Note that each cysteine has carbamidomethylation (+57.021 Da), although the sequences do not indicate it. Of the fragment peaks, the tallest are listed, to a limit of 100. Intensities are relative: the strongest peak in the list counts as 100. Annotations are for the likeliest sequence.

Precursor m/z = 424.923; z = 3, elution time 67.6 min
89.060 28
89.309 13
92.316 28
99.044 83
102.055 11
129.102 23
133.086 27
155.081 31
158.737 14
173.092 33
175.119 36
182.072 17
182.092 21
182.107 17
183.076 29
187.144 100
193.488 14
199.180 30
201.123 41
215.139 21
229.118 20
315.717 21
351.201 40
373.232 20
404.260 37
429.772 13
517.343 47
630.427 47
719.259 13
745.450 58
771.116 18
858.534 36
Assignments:
175.119 → y1+ +R
404.260 → y3+ +TK
517.343 → y4+ +L
630.427 → y5+ +I
315.717 → y5++
745.450 → y6+ +D
373.232 → y6++
858.534 → y7+ +I
429.772 → y7++
183.076 → b2-H2O+
102.055 → a1+
173.092 → a2+
Peptide: EATIIDILTKR
Est. probability: 99%
Modifications: none
Molecular formula: C56H101N15O18
Calculated mass: 1271.7449 Da
Intensity explained: 39%
Backbone bonds with an ion: 6 of 10
Protein's organism: Mus musculus
Termini: one end was not made by the enzyme
Order not shown by the fragments: E1-I4, T9-K10

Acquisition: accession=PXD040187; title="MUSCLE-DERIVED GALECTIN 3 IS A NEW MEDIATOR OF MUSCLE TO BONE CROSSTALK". Source species: Mus musculus. Protein cleavage by trypsin. Spectra from Q Exactive.